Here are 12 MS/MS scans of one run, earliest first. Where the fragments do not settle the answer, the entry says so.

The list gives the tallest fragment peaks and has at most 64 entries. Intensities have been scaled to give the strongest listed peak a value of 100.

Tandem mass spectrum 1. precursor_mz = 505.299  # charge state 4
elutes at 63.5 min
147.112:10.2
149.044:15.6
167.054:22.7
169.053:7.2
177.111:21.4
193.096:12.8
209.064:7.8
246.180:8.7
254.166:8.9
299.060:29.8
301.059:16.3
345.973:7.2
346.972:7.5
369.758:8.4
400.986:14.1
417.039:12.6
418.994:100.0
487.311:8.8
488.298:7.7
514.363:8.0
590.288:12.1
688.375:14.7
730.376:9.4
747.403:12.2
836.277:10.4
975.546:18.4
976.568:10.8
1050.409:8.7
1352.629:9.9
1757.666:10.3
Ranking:
#1 M[Oxidation]KLVEAIIKPFKLDEVK isolated at M+1 (prob. 85%)
Chemical formula: C94H161N21O25S; Theoretical neutral mass: 2016.1693 Da; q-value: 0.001; Stretches of unproven order: M1-V4, E5-A6, I7-K9, P10-E15
Fragment matches: 147.112 (y1); 246.180 (y2); 975.546 (y8); 488.298 (b4); 688.375 (b6)

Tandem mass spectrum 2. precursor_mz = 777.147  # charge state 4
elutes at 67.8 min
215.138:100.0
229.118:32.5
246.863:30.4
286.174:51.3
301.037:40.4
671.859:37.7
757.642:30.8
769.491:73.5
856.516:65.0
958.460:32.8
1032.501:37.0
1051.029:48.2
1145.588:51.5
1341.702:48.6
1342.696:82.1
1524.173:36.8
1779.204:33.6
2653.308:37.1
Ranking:
#1 TLAALDTYQATHAAPTHPVLYGMLQAHGR isolated at M+1 (prob. 60%)
Fragment matches: 1032.501 (y9); 1145.588 (y10); 1341.702 (y12); 215.138 (b2); 286.174 (b3); 1342.696 (y12 13C)

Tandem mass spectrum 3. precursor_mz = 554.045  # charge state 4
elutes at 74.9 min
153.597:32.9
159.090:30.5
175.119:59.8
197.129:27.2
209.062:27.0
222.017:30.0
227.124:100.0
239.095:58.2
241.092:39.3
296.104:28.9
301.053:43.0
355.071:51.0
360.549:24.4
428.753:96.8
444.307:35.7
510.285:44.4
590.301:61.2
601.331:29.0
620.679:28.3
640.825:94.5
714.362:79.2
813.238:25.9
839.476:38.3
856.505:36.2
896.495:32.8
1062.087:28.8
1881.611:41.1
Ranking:
#1 MKVIEIAFTC[Carbamidomethyl]YPVTDLRR isolated at M+1 (prob. 90%)
Chemical formula: C99H162N26O27S2; Theoretical neutral mass: 2211.1544 Da; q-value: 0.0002; Stretches of unproven order: M1-E5, I6-A7, P12-D15, L16-R17
Fragment matches: 175.119 (y1); 444.307 (y3); 856.505 (y7); 428.753 (y7(2+)); 510.285 (y8(2+)); 590.301 (y9(2+)); 640.825 (y10(2+)); 714.362 (y11(2+)); 601.331 (b5); 839.476 (y7-17); 197.129 (PV internal)

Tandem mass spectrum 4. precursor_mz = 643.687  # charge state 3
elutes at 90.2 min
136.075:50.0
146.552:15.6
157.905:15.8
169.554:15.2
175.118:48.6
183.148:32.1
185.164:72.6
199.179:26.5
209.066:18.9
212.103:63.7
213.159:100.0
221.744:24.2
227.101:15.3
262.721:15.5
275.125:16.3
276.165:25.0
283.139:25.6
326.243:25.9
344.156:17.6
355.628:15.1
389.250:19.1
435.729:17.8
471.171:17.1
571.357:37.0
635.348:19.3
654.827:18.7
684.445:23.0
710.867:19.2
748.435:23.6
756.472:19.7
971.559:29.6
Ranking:
#1 VLIIDPNQTDALM[Oxidation]VLTR isolated at M+1 (prob. 90%)
Chemical formula: C84H146N22O27S; Theoretical neutral mass: 1927.0448 Da; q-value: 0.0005; Stretches of unproven order: V1-L2, I4-A11, M13-V14
Fragment matches: 175.118 (y1); 276.165 (y2); 389.250 (y3); 635.348 (y5); 748.435 (y6); 213.159 (b2); 326.243 (b3); 571.357 (y5-64); 185.164 (a2); 344.156 (NQT internal)

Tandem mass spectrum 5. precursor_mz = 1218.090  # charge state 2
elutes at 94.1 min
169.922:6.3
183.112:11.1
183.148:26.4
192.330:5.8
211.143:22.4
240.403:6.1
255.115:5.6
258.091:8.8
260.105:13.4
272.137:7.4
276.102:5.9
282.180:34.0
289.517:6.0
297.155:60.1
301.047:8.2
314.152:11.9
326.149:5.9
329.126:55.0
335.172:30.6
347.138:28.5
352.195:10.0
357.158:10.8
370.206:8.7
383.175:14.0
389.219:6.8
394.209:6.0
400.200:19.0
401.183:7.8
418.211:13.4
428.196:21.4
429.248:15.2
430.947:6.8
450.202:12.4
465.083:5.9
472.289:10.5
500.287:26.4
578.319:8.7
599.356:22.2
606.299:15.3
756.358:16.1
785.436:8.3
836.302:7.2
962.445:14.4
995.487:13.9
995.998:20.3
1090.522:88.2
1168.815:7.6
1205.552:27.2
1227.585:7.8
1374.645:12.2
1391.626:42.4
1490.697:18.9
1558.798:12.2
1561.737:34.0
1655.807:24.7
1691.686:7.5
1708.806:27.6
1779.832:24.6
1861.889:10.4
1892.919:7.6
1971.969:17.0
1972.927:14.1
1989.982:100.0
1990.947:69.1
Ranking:
#1 AGMSVPIAFAVWDGANIERN[Deamidated]GMK (prob. 95%)
Chemical formula: C107H167N29O32S2; Theoretical neutral mass: 2434.1773 Da; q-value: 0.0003; Stretches of unproven order: A1-M3, G14-E18, G21-K23
Fragment matches: 335.172 (y3); 450.202 (y4); 606.299 (y5); 1090.522 (y10); 1205.552 (y11); 1391.626 (y12); 1490.697 (y13); 1561.737 (y14); 1708.806 (y15); 1779.832 (y16); 1892.919 (y17); 1989.982 (y18); 995.487 (y18(2+)); 260.105 (b3); 347.138 (b4); 1971.969 (y18-18); 1972.927 (y18-17); 329.126 (b4-18); 428.196 (b5-18); 183.148 (PI-28 internal); 211.143 (PI internal); 282.180 (PIA internal); 389.219 (AFAV internal); 401.183 (VWD internal); 429.248 (PIAF internal); 500.287 (PIAFA internal); 599.356 (PIAFAV internal); 995.998 (y18(2+) 13C)

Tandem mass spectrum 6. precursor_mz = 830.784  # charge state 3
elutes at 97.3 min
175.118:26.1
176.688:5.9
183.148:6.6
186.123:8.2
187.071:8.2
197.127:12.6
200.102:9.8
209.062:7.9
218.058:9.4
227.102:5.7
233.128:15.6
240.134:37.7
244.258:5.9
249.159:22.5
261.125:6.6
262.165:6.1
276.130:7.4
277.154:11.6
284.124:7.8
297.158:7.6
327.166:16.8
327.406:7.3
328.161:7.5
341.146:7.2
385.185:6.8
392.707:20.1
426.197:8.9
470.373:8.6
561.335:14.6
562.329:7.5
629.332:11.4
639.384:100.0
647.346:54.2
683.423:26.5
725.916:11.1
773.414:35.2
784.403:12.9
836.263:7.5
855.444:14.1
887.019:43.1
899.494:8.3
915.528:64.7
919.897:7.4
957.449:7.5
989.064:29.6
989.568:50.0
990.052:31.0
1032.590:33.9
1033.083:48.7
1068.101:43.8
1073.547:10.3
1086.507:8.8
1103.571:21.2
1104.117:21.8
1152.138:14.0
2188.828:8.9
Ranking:
#1 GEPAASFGPLIGDPIRLDLQGPLR isolated at M+1 (prob. 90%)
Chemical formula: C112H181N31O33; Theoretical neutral mass: 2488.3438 Da; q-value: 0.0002; Stretches of unproven order: G1-E2, P9-D13, P14-D18, L19-L23
Fragment matches: 175.118 (y1); 683.423 (y6); 639.384 (y11(2+)); 887.019 (y16(2+)); 915.528 (y17(2+)); 989.064 (y18(2+)); 1032.590 (y19(2+)); 1068.101 (y20(2+)); 1152.138 (y22(2+)); 187.071 (b2); 284.124 (b3); 426.197 (b5); 277.154 (y5-17(2+)); 240.134 (PAA internal); 327.166 (PAAS internal); 989.568 (y18(2+) 13C); 1033.083 (y19(2+) 13C)

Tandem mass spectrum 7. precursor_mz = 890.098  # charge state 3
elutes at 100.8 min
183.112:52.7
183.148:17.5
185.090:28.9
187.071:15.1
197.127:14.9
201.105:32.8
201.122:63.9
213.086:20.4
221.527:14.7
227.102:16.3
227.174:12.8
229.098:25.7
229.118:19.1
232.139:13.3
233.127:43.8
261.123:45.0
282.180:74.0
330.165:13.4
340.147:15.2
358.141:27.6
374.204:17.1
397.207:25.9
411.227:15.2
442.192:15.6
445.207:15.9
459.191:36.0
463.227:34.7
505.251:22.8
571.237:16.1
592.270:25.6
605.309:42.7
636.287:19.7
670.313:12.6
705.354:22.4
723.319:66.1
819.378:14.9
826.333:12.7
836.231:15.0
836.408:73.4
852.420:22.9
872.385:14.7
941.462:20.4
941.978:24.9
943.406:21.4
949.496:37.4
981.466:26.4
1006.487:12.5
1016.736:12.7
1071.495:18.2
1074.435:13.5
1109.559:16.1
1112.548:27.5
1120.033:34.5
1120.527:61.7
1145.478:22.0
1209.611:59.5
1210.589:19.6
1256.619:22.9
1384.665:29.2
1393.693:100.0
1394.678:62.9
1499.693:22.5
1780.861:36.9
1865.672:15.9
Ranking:
#1 VTVEPMETPALDQFKEFLEGSSGR isolated at M+1 (prob. 99%)
Chemical formula: C117H183N29O40S; Theoretical neutral mass: 2666.2898 Da; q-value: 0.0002; Stretches of unproven order: V1-T2, V3-E4, M6-E7, P9-L11, G20-S22, G23-R24
Fragment matches: 232.139 (y2); 463.227 (y5); 592.270 (y6); 705.354 (y7); 852.420 (y8); 981.466 (y9); 1109.559 (y10); 1256.619 (y11); 1384.665 (y12); 1499.693 (y13); 1780.861 (y16); 941.462 (y17(2+)); 1071.495 (y19(2+)); 1120.033 (y20(2+)); 201.122 (b2); 445.207 (y5-18); 183.112 (b2-18); 282.180 (b3-18); 411.227 (b4-18); 1393.693 (b13-18); 1394.678 (b13-17); 330.165 (TVE internal); 358.141 (EPM internal); 397.207 (PALD internal); 459.191 (PMET internal); 1120.527 (y20(2+) 13C)

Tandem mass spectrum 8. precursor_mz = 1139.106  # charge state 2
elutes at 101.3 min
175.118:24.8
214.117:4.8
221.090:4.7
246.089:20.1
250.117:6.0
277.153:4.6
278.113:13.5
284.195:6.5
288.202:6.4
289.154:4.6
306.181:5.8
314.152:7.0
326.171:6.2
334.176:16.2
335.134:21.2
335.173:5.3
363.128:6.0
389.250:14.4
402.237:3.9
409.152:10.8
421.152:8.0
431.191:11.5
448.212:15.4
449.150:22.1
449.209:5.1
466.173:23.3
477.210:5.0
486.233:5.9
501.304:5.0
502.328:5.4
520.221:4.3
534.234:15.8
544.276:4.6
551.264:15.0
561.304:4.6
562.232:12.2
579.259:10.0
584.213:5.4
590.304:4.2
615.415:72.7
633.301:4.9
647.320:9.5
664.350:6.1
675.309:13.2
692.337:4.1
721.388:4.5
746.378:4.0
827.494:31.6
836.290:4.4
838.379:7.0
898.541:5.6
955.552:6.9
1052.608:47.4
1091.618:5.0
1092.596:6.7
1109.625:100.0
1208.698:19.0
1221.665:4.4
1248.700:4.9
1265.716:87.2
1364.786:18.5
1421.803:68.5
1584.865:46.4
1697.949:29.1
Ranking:
#1 MNYGILYGVGVGPGAPDLITLR isolated at M+1 (prob. 98%)
Chemical formula: C104H166N26O29S; Theoretical neutral mass: 2275.2035 Da; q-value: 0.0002; Stretches of unproven order: M1-N2, G14-A15, P16-D17
Fragment matches: 175.118 (y1); 288.202 (y2); 389.250 (y3); 502.328 (y4); 615.415 (y5); 827.494 (y7); 955.552 (y9); 1052.608 (y10); 1109.625 (y11); 1208.698 (y12); 1265.716 (y13); 1364.786 (y14); 1421.803 (y15); 1584.865 (y16); 1697.949 (y17); 246.089 (b2); 409.152 (b3); 466.173 (b4); 579.259 (b5); 692.337 (b6); 1091.618 (y11-18); 1092.596 (y11-17); 1248.700 (y13-17); 449.150 (b4-17); 562.232 (b5-17); 675.309 (b6-17); 838.379 (b7-17); 551.264 (a5); 664.350 (a6); 214.117 (GVG internal); 221.090 (YG internal); 250.117 (NY-28 internal); 277.153 (LY internal); 278.113 (NY internal); 284.195 (GIL internal); 326.171 (PDL internal); 334.176 (YGI internal); 335.134 (NYG internal)

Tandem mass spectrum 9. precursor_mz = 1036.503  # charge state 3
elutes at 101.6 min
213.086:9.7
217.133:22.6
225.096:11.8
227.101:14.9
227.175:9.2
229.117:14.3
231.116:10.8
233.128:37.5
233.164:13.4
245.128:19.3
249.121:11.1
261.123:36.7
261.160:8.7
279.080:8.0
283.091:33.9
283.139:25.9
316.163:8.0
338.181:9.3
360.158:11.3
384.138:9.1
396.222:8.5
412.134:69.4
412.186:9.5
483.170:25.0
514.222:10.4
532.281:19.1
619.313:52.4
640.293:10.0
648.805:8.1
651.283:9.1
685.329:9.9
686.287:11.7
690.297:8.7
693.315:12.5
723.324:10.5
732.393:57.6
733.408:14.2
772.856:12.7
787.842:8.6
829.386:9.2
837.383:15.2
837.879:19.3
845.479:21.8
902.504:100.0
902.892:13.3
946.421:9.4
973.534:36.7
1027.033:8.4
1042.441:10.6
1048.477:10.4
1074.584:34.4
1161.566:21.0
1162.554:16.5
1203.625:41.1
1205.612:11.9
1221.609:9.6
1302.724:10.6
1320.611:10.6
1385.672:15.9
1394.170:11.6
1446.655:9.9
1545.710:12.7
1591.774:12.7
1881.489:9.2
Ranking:
#1 VGASDNLAGGHSTFMVEMVETAGILSNATAR isolated at M+1 (prob. 90%)
Chemical formula: C130H212N38O46S2; Theoretical neutral mass: 3105.4859 Da; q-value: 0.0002; Stretches of unproven order: V1-G9, G10-M15, N27-R31
Fragment matches: 532.281 (y5); 619.313 (y6); 732.393 (y7); 845.479 (y8); 902.504 (y9); 973.534 (y10); 1074.584 (y11); 1203.625 (y12); 1161.566 (y22(2+)); 723.324 (b15(2+)); 772.856 (b16(2+)); 837.383 (b17(2+)); 902.892 (b18(2+)); 412.186 (b5-18); 640.293 (b7-17); 1048.477 (b12-18); 648.805 (b14-18(2+)); 225.096 (HS internal); 227.175 (IL internal); 229.117 (VE internal); 231.116 (MV internal); 249.121 (TF internal); 360.158 (MVE internal); 837.879 (b17(2+) 13C)

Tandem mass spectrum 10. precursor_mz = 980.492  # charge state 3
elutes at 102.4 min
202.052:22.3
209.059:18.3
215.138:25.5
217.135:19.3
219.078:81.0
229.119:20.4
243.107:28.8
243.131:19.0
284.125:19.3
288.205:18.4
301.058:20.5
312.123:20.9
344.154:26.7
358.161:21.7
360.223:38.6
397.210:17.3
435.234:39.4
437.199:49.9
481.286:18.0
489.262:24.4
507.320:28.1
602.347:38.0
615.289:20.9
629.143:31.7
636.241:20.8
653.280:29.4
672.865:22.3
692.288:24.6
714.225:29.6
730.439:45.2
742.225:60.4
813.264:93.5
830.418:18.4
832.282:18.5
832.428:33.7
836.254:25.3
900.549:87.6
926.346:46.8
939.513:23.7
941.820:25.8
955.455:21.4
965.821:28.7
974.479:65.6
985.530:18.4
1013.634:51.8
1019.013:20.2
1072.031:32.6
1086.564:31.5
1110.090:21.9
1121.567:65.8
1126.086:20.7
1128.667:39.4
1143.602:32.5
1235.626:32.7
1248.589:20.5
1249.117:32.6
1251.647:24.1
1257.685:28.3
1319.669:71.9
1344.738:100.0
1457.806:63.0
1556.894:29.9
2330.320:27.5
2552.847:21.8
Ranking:
#1 DRGIGSLFVTNDREIIGILTDTDMMR isolated at M+1 (prob. 60%)
Fragment matches: 437.199 (y3); 653.280 (y5); 832.428 (y14(2+)); 1249.117 (y22(2+)); 941.820 (y25(3+)); 1143.602 (b21(2+)); 1251.647 (b23(2+)); 636.241 (y5-17); 1248.589 (y11-17); 974.479 (p-17(3+))

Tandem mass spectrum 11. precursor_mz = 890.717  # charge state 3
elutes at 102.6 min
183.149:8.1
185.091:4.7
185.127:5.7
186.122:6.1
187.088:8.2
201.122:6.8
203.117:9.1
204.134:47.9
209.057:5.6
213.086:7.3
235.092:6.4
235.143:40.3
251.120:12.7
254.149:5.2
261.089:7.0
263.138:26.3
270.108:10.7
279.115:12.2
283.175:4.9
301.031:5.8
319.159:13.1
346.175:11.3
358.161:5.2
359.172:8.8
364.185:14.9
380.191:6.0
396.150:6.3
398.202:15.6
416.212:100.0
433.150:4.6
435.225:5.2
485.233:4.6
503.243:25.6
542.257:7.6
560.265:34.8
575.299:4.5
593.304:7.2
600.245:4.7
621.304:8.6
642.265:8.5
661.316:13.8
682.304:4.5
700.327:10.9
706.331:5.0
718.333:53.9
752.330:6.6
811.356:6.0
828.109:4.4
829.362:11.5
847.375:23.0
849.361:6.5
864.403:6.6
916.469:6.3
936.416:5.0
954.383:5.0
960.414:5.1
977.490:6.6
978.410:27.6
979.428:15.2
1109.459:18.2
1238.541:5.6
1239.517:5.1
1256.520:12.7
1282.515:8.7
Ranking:
#1 YVTAWMDSMGTGIFMMEGTGSPDGK isolated at M+1 (prob. 99%)
Chemical formula: C115H173N27O38S4; Theoretical neutral mass: 2668.1318 Da; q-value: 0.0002; Stretches of unproven order: Y1-V2, M6-I13, G24-K25
Fragment matches: 204.134 (y2); 319.159 (y3); 416.212 (y4); 503.243 (y5); 560.265 (y6); 661.316 (y7); 718.333 (y8); 847.375 (y9); 978.410 (y10); 1109.459 (y11); 1256.520 (y12); 263.138 (b2); 364.185 (b3); 435.225 (b4); 621.304 (b5); 186.122 (y2-18); 398.202 (y4-18); 485.233 (y5-18); 542.257 (y6-18); 700.327 (y8-18); 829.362 (y9-18); 960.414 (y10-18); 346.175 (b3-18); 849.361 (b7-18); 1282.515 (b12-18); 235.143 (a2); 593.304 (a5); 185.091 (SP internal); 201.122 (VT internal); 213.086 (PD internal); 251.120 (FM-28 internal); 261.089 (ME internal); 270.108 (PDG internal); 279.115 (FM internal); 359.172 (TAW internal); 433.150 (WMD internal)

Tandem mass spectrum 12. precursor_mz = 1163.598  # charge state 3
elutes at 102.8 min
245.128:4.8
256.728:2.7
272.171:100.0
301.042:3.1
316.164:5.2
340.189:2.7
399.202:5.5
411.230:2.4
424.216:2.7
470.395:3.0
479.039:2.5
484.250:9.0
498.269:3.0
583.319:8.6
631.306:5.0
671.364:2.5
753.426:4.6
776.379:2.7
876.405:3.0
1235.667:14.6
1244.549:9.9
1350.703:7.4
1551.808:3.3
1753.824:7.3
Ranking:
#1 TTVFNALTGGGALAANYPFATVDPNTGIAVVPDPR isolated at M+1 (prob. 55%)
Fragment matches: 272.171 (y2); 484.250 (y4); 583.319 (y5); 753.426 (y7); 1235.667 (y12); 1350.703 (y13); 245.128 (PF internal); 316.164 (PFA internal); 631.306 (PFATVD internal)

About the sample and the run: The sample was obtained from Nitrospira moscoviensis. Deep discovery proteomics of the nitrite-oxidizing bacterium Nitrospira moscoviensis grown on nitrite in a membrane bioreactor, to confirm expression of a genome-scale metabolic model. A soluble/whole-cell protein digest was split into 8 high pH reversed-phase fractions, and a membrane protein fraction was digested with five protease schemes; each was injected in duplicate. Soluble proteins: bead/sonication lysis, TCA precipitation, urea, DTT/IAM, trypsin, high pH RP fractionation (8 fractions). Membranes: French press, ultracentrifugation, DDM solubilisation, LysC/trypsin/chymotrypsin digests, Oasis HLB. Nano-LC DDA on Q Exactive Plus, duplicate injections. Experimental condition: run type: fraction series; strain: M-1; genome: NZ_CP011801.1; material: cells; medium: NOB mineral salts medium with nitrite; setting: membrane bioreactor, steady state; extract: soluble protein fraction, high pH reversed-phase fractionated; fraction: high pH fraction 7. Proteolysis was carried out with trypsin.